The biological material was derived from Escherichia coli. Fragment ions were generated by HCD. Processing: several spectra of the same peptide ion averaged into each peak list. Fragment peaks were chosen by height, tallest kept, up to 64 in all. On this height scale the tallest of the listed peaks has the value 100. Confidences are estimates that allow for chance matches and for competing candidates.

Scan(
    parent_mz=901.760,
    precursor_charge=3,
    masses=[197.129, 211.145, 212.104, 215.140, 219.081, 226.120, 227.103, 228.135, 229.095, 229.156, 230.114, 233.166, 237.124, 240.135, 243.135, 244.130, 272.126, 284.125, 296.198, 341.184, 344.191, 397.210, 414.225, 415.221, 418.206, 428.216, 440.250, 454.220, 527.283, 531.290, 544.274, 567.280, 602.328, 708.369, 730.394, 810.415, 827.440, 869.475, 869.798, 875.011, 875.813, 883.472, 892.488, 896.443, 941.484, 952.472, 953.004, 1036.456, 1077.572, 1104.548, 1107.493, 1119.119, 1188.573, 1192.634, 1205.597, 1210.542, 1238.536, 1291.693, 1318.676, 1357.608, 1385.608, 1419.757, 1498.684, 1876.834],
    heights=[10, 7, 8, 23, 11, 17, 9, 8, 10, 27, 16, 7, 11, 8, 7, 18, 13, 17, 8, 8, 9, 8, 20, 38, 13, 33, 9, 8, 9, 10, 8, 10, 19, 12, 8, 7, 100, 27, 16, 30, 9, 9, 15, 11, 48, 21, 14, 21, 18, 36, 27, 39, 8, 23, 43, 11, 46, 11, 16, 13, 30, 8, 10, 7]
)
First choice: YRFFSYGDAMFITYNPQAINER (confidence 99%)
Elemental formula: C125H175N31O35S | Calculated mass: 2702.2588 Da | Backbone bonds with an ion: 12 of 21 | Species: Escherichia coli
Annotated peaks: 197.129 [int. IT-H2O], 212.104 [int. NP], 215.140 [int. IT], 226.120 [int. PQ], 228.135 [int. IN], 414.225 [y7²⁺], 418.206 [y3], 428.216 [int. AINE], 531.290 [y4], 602.328 [y5], 730.394 [y6], 810.415 [y7-NH3], 827.440 [y7], 941.484 [y8], 1036.456 [b8], 1104.548 [y9], 1107.493 [b9], 1188.573 [y10-NH3], 1205.597 [y10], 1210.542 [a10], 1238.536 [b10], 1318.676 [y11], 1357.608 [a11], 1385.608 [b11], 1498.684 [b12], 1876.834 [b15]